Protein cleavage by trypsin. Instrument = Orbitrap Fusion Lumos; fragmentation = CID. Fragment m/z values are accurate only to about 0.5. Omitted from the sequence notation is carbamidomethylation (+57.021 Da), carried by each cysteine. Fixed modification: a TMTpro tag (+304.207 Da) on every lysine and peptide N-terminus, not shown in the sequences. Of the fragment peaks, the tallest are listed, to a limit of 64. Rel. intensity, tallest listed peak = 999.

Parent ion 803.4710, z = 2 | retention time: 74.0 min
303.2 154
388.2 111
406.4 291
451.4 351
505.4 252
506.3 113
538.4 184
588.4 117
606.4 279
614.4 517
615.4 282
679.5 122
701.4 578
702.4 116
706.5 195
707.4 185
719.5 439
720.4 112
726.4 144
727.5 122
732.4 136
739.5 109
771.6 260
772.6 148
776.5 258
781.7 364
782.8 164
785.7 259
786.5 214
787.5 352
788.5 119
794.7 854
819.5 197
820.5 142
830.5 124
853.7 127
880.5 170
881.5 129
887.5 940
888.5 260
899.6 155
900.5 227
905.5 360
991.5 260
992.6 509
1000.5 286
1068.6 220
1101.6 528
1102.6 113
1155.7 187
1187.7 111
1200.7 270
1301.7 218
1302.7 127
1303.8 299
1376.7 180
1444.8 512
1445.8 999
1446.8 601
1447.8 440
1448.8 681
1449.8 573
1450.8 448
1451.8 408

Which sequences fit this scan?
* TVTIGEYSK: 0.99

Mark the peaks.
b1+: 406.4
y1+: 451.4
b2+: 505.4
b2+ M+1: 506.3
y2+: 538.4
b3-H2O+: 588.4
b3+: 606.4
y3+: 701.4
y3+ M+1: 702.4
b4+: 719.5
b4+ M+1: 720.4
b5+: 776.5
parent-H2O++: 794.7
y4+: 830.5
y5+: 887.5
y5+ M+1: 888.5
b6+: 905.5
y6+: 1000.5
b7+: 1068.6
y7+: 1101.6
y7+ M+1: 1102.6
b8+: 1155.7
y8+: 1200.7

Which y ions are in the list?
y1, y2, y3, y4, y5, y6, y7 and y8.